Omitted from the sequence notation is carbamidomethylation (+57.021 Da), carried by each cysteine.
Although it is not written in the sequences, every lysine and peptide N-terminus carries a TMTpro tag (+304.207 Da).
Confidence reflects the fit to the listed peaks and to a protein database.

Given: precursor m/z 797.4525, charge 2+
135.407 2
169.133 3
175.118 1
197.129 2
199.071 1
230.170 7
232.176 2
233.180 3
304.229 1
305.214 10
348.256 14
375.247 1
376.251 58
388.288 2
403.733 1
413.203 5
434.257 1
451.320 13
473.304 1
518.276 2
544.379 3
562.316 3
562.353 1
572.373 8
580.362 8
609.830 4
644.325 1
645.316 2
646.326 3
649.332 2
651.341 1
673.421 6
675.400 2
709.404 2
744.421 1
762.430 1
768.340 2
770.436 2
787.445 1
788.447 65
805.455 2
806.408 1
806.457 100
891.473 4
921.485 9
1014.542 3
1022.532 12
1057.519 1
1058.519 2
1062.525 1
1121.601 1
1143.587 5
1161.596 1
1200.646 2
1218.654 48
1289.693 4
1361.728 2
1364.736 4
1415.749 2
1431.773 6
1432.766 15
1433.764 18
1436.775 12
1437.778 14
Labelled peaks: 451.320 -> y1 | 580.362 -> y2 | 709.404 -> y3 | 806.457 -> y4 | 403.733 -> y4^2 | 921.485 -> y5 | 1022.532 -> y6 | 1121.601 -> y7 | 1218.654 -> y8 | 609.830 -> y8^2 | 376.251 -> b1 | 473.304 -> b2 | 572.373 -> b3 | 673.421 -> b4 | 788.447 -> b5 | 1014.542 -> b7 | 1143.587 -> b8 | 562.353 -> y2-H2O | 1200.646 -> y8-H2O | 770.436 -> b5-H2O | 348.256 -> a1 | 544.379 -> a3 | 169.133 -> int PV-CO | 197.129 -> int PV | 413.203 -> int PVTD | 305.214 -> intact tag
First choice: APVTDPEEK 99%
PTMs: only the fixed ones | Calculated monoisotopic mass: 1592.8907 Da | Error: -0.1 ppm | Matched intensity: 75% | Cleavages seen: 8 of 8 | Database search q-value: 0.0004 | Protein: Sister chromatid cohesion protein PDS5 homolog B (Pds5b, Q4VA53) | Position in protein: 1218-1226 | Observed mass: 1592.890 Da

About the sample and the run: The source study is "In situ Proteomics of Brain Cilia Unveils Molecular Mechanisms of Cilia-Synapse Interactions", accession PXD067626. The sample analysed here came from Mus musculus. Experimental condition: extract: streptavidin-enriched biotinylated proteins; fraction: fraction 1. The proteins underwent trypsin digestion. Ion dissociation was performed by HCD.